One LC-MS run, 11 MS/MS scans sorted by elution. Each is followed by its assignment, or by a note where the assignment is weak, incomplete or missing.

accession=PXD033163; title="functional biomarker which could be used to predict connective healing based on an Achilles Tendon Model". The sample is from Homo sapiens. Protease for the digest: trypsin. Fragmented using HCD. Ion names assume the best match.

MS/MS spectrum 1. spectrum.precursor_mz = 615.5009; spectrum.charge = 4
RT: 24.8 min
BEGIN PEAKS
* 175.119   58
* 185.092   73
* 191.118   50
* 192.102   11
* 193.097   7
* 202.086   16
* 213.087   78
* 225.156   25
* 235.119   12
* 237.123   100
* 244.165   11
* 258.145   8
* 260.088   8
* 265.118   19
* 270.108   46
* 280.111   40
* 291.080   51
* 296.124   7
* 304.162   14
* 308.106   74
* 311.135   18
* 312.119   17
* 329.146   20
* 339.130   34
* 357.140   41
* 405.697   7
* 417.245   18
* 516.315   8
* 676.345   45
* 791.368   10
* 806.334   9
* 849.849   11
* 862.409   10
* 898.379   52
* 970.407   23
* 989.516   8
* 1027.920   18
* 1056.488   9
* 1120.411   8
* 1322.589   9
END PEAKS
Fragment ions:
b2	308.106
y1	175.119
y14 2+	898.379
int PDG	270.108
y5	676.345
int PDGS	357.140
a2	280.111
y16 2+	970.407
int GSPS	329.146
y3	417.245
y17 2+	1027.920
y2	304.162
y13 2+	849.849
y6	791.368
y7	862.409
y10	1322.589
y8	1056.488
y12 2+	806.334
int DGS	260.088
y4	516.315
First choice: FC[Carbamidomethyl]PDGSPSEC[Carbamidomethyl]HEH[Carbamidomethyl]ADC[Carbamidomethyl]VLER
Match confidence: moderate, 65%
Competing matches: FC[Carbamidomethyl]PDGSPSEC[Carbamidomethyl]H[Carbamidomethyl]EHADC[Carbamidomethyl]VLER (very weak, 10%)

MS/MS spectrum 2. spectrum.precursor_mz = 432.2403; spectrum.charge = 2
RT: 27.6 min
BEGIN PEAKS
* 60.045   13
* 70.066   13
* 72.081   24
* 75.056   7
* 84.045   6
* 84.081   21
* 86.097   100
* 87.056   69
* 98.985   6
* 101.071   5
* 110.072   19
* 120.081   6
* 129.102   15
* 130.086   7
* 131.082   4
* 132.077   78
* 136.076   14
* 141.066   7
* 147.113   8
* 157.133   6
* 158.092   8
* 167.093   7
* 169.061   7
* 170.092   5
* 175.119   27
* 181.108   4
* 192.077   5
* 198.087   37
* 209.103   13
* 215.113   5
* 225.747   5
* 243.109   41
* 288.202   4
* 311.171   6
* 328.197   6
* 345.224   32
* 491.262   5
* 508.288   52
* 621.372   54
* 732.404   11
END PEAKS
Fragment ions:
L/I immonium	86.097
a1	87.056
y5	621.372
y4	508.288
b2	243.109
y3	345.224
y1	175.119
Y immonium	136.076
y6-NH3	732.404
y1-NH3	158.092
Q-NH3 immonium	84.045
a3	328.197
a2	215.113
y4-NH3	491.262
Q immonium	101.071
y2	288.202
First choice: [Carbamidomethyl]-GQLYGLR
Match confidence: moderate, 75%

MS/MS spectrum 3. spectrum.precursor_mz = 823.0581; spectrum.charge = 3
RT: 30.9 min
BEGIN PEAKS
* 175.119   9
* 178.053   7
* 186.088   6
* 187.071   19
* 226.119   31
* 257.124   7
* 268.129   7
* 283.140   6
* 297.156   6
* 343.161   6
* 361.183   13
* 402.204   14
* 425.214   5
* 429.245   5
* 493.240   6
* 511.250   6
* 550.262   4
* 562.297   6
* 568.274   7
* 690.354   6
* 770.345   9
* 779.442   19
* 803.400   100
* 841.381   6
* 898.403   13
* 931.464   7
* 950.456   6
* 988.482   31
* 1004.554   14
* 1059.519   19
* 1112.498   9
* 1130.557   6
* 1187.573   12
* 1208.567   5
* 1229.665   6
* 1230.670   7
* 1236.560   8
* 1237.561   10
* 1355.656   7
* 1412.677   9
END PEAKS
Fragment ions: no assignments
First choice: unknown

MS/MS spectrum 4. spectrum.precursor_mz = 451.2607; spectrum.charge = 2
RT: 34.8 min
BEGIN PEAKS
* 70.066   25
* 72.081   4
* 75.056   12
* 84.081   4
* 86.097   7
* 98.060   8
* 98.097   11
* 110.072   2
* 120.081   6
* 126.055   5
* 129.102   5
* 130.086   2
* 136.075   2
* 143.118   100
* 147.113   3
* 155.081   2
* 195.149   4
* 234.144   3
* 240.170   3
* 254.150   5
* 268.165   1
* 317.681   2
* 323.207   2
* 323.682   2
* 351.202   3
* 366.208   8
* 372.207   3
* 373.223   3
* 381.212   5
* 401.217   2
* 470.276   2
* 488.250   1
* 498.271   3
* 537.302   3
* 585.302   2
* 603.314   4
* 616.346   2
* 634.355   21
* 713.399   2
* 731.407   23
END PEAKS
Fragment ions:
a1	143.118
P immonium	70.066
y7	731.407
y6	634.355
y7 2+	366.208
L/I immonium	86.097
F immonium	120.081
int PGV	254.150
y1-H2O	129.102
y3	381.212
V immonium	72.081
K-NH3 immonium	84.081
int PPGV	351.202
y1	147.113
a2	240.170
y2	234.144
int PPGVF	498.271
y5	537.302
y1-NH3	130.086
int PGVF	401.217
y6 2+	317.681
int PG	155.081
y7-H2O	713.399
int PPGVFS	585.302
y6-H2O	616.346
b2	268.165
int PGVFS	488.250
First choice: [Carbamidomethyl]-IPPGVFSK
Match confidence: strong, 90%

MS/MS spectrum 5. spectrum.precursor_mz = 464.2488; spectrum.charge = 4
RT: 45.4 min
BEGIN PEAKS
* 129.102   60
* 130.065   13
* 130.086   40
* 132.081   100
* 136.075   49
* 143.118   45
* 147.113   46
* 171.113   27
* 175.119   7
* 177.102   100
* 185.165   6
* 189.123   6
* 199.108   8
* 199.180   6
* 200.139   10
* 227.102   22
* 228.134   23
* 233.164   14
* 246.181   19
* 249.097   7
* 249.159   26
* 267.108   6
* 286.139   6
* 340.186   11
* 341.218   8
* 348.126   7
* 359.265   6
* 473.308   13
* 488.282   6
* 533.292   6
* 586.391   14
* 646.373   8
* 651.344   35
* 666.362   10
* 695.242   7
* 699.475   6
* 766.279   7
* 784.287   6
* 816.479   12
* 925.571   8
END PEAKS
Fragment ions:
a1	177.102
y1-H2O	129.102
y1	147.113
y1-NH3	130.086
y2	246.181
y5	586.391
y4	473.308
int PEI	340.186
int ILN	341.218
y8	925.571
b6-NH3	784.287
y6	699.475
y3	359.265
First choice: [Carbamidomethyl]-FDEHQSKPEILNLVK
Match confidence: weak, 60%
Competing matches: FDEH[Carbamidomethyl]QSKPEILNLVK (very weak, 10%)

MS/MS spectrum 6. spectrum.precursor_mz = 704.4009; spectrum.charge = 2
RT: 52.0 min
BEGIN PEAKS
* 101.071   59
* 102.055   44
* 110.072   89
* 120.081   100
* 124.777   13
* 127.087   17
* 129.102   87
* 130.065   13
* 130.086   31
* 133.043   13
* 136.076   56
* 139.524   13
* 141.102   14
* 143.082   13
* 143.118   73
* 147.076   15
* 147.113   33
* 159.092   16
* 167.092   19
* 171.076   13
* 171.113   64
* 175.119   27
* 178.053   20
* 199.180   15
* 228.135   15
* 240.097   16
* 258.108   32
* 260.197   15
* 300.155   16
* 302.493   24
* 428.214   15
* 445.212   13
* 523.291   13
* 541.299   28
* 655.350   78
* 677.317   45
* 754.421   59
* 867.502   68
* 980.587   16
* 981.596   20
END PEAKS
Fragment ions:
H immonium	110.072
y1-H2O	129.102
y6	655.350
a2	143.118
b2	171.113
Q immonium	101.071
y7	754.421
E immonium	102.055
y1	147.113
int EQ	258.108
y1-NH3	130.086
b5	541.299
b3	300.155
int EQ-H2O	240.097
y9	980.587
b4	428.214
y2	260.197
b5-H2O	523.291
First choice: GLEQLLVGGSH[Carbamidomethyl]LK
Match confidence: very weak, 30%

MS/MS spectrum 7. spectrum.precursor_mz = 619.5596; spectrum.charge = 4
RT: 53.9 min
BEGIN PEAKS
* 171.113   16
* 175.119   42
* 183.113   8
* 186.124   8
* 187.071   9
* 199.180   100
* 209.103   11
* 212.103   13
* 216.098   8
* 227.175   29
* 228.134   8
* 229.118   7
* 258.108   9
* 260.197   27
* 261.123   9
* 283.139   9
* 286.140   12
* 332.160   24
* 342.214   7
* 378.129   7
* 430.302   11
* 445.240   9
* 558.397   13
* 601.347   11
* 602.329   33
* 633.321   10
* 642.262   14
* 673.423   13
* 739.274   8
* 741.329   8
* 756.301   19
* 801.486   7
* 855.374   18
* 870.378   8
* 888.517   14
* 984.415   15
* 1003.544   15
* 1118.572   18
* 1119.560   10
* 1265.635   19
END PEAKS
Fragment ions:
a2	199.180
b2	227.175
y2	260.197
y11	1265.635
y10	1118.572
int AV	171.113
y9	1003.544
y8	888.517
y6	673.423
y5	558.397
y4	430.302
int HA	209.103
y11 2+	633.321
int LN	228.134
int SQ	216.098
int VE	229.118
int FDD	378.129
y7	801.486
First choice: ILNN[Deamidated]GHAFNVEFDDSQDKAVLK
Match confidence: weak, 60%
Competing matches: ILNNGHAFN[Deamidated]VEFDDSQDKAVLK (very weak, 15%); ILN[Deamidated]NGHAFNVEFDDSQDKAVLK (very weak, 10%)

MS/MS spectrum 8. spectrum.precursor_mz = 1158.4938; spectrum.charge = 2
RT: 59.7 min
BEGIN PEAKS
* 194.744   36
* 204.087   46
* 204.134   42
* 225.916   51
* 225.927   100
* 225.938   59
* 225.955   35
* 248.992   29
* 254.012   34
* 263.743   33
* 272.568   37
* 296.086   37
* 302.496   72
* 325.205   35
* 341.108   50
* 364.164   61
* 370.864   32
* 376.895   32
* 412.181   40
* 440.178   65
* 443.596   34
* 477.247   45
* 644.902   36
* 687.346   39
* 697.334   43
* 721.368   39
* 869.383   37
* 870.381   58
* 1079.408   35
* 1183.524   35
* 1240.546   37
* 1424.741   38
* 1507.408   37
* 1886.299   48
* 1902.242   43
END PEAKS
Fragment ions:
b4-NH3	440.178
y3	364.164
b3-NH3	341.108
y4	477.247
y6	697.334
y2	204.134
y8	869.383
y11	1183.524
First choice: QGD[Carbamidomethyl]VTC[Carbamidomethyl]VC[Carbamidomethyl]GVGWAGDGYIC[Carbamidomethyl]GK
Match confidence: very weak, 20%
Competing matches: [Carbamidomethyl]-QGDVTC[Carbamidomethyl]VC[Carbamidomethyl]GVGWAGDGYIC[Carbamidomethyl]GK (very weak, 20%)

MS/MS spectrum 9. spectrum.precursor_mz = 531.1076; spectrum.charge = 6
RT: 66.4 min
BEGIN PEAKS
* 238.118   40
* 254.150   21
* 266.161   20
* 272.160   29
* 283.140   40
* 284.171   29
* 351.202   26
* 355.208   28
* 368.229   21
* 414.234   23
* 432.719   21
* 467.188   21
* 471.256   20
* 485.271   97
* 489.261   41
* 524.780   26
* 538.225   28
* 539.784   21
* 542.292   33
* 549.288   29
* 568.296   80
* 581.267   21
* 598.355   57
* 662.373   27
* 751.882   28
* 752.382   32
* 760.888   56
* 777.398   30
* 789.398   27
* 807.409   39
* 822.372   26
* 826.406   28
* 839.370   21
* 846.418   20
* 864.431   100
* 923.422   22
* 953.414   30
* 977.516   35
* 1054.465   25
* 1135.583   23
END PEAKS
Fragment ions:
y7	864.431
b5	485.271
y10 2+	568.296
b6	598.355
b15 2+	760.888
y8 2+	489.261
int PNA	283.140
y8	977.516
b15-NH3 2+	752.382
y6	777.398
int ALS	272.160
y4	549.288
y2	284.171
y3	355.208
b16 2+	826.406
b15-H2O 2+	751.882
y5	662.373
y9 2+	524.780
y10	1135.583
b4	414.234
int ALS-H2O	254.150
int HVDD	467.188
y7 2+	432.719
y2-H2O	266.161
y7-H2O	846.418
First choice: KVADALTNAVAHVDDMPNALSALSDLH[Carbamidomethyl]AHK
Match confidence: weak, 40%

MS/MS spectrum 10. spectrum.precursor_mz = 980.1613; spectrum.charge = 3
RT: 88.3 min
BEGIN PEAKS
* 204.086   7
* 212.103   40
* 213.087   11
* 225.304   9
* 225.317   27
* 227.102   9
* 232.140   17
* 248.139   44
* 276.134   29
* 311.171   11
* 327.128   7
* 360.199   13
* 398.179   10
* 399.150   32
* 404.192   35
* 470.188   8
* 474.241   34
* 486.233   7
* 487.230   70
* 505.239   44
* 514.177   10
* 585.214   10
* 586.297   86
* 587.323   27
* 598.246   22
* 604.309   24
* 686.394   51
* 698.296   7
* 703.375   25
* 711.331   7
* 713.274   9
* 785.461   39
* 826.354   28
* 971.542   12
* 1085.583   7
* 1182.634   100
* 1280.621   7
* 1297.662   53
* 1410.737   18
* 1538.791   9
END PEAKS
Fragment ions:
y10	1182.634
b5-H2O	586.297
b4-H2O	487.230
y11	1297.662
y6	686.394
a2	248.139
b4	505.239
int PN	212.103
y7	785.461
b3	404.192
y4	474.241
int DPEG	399.150
b2	276.134
y5	587.323
b6	703.375
b5	604.309
int PEGDAQ	598.246
y12	1410.737
y2	232.140
y3	360.199
y8	971.542
int DP	213.087
int PNW	398.179
int PE	227.102
y13	1538.791
int PEGDA	470.188
int DPN	327.128
y9	1085.583
First choice: [Carbamidomethyl]-AFQTVVLDPEGDAQIDPNWVVLNQGR
Match confidence: moderate, 75%

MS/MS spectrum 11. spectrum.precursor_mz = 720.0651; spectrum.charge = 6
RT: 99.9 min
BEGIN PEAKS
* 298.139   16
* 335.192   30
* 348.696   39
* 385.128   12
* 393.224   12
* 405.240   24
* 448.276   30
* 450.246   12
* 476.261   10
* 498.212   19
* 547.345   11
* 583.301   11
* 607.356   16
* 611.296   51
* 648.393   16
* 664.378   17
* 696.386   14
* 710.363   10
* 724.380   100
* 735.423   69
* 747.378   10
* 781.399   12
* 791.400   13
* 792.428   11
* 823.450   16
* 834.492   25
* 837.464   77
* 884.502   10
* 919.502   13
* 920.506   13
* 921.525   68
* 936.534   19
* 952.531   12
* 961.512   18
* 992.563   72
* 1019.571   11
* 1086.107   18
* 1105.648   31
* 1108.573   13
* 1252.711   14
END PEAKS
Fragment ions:
b6	724.380
b7	837.464
y10	992.563
y7	735.423
y9	921.525
b5	611.296
y11	1105.648
y4	448.276
y3	335.192
y8	834.492
int LSHC[Carbamidomethyl]	498.212
b8	936.534
y21 2+	1086.107
int PAE	298.139
y6	648.393
a6	696.386
y12	1252.711
int LAAH[Carbamidomethyl]	450.246
int SHC[Carbamidomethyl]	385.128
y18 2+	952.531
a5	583.301
y5	547.345
b9-H2O	1019.571
b16 2+	884.502
int AH[Carbamidomethyl]LP	476.261
First choice: LLSHC[Carbamidomethyl]LLVTLAAH[Carbamidomethyl]LPAEFTPAVHASLDKFLASVSTVLTSK
Match confidence: very weak, 30%